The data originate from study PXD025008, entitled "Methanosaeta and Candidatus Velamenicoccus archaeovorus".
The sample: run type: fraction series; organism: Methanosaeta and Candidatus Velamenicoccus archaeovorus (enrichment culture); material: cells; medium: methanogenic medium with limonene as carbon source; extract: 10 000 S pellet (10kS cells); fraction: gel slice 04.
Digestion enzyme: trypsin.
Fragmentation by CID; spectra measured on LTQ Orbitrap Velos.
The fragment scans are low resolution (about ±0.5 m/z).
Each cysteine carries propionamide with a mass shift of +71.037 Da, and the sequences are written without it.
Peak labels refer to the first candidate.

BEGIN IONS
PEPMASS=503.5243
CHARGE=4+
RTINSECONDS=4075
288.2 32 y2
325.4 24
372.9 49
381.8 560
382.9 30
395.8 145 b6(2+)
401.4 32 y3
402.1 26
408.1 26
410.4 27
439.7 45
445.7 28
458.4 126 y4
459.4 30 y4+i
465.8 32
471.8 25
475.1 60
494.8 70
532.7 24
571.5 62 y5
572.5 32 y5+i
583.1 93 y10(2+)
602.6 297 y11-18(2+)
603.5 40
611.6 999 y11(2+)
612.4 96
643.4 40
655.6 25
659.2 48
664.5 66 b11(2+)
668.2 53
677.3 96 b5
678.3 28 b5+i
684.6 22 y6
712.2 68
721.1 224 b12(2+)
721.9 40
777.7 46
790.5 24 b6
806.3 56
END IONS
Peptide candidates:
1. FNHDYIGTEHLLLGLIR, confident
Precursor mass error: -0.3 ppm; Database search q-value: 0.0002; Observed mass: 2010.068 Da